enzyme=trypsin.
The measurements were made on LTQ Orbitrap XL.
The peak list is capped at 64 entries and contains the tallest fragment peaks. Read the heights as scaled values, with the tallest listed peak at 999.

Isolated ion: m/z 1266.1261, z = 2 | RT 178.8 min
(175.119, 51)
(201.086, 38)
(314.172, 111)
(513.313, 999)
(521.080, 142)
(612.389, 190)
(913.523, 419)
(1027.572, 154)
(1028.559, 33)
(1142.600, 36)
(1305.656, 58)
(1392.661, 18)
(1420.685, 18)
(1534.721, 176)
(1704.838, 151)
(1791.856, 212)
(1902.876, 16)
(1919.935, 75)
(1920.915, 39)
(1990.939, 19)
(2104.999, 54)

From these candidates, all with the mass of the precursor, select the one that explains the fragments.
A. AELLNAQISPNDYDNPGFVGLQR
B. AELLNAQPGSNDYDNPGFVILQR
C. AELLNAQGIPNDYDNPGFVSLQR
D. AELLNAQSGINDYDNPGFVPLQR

The answer is D. Matched b and y fragment ions: 7 for A, 7 for B, 7 for C and 16 for D.

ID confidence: 0.99
Peak identities:
175.119,y1
513.313,y4
612.389,y5
913.523,y8
1027.572,y9
1142.600,y10
1305.656,y11
1420.685,y12
1534.721,y13
1704.838,y15
1791.856,y16
1919.935,y17
1990.939,y18
2104.999,y19
201.086,b2
314.172,b3
1902.876,b18-NH3